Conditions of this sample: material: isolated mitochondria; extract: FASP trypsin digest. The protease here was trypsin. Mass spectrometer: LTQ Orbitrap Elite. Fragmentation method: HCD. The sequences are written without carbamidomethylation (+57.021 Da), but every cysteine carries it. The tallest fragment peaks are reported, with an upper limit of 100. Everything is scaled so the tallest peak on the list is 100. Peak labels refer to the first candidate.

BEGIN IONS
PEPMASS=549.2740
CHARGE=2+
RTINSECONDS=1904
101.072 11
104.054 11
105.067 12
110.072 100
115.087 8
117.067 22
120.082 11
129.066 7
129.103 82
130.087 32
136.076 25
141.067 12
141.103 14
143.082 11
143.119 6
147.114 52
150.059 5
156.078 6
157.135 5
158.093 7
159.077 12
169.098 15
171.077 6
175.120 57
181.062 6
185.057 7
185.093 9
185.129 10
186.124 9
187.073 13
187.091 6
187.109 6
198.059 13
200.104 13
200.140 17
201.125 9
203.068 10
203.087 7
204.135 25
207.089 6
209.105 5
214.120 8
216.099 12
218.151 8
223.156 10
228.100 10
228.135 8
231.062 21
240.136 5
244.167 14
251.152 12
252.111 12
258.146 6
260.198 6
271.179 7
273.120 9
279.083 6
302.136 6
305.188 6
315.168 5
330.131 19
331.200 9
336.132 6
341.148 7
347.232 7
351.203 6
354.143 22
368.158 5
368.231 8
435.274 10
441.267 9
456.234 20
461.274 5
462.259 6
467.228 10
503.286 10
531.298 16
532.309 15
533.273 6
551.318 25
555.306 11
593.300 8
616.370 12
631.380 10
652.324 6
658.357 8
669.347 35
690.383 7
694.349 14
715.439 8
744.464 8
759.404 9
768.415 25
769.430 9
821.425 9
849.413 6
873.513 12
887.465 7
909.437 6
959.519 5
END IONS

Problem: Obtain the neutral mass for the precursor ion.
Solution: Result 1096.533 Da; calc: (m/z − 1.00728) × 2.

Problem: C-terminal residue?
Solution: Arginine, R.

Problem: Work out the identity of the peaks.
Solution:
175.120  y1 +R
456.234  y4 +SGH
555.306  y5 +V
669.347  y6 +N
768.415  y7 +V
231.062  b2 +DD
330.131  b3 +V
158.093  y1-NH3
652.324  y6-NH3
203.068  a2
302.136  a3
110.072  immonium H

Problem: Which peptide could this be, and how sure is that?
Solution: DDVVNVSGHR (99%)

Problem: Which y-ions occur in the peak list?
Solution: y1, y4, y5, y6 and y7.

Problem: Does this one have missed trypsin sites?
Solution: The peptide contains none.

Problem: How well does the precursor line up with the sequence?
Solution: Compared with the calculated m/z (549.2703), the error amounts to +6.7 ppm.

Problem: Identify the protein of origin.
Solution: Acetyl-coenzyme A synthetase 2 (ACS2, Q8NJN3), residues 534 to 543; the same sequence is also encoded elsewhere (other genes: 1).